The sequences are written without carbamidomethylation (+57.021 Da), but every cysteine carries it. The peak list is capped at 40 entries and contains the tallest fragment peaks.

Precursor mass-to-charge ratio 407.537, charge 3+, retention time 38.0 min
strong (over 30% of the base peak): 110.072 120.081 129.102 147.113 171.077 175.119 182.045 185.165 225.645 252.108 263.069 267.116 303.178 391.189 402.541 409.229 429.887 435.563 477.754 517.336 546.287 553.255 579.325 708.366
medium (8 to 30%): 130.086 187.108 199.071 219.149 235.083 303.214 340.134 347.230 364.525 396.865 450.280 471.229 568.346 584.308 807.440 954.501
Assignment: (ac)-SHFVEEFKR
Assignment confidence: probable
Could also be: n/a
Chemical formula: C56H81N15O16 | Monoisotopic mass: 1219.5986 Da | Share of listed intensity explained: 34% | Cleavages seen: 8 of 8 | Protein match: Heat shock 70 kDa protein 1-like (HSPA1L, P34931) | Location: 241-249 | Stretches of unproven order: none
Peak assignments: 110.07 (imm H), 120.08 (imm F), 175.12 (y1), 225.65 (y3++), 303.21 (y2), 364.53 (y8+++), 450.28 (y3), 477.75 (y7++), 546.29 (y8++), 579.33 (y4), 708.37 (y5), 807.44 (y6), 954.50 (y7)

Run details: Species of origin: Homo sapiens. Ions fragmented via HCD.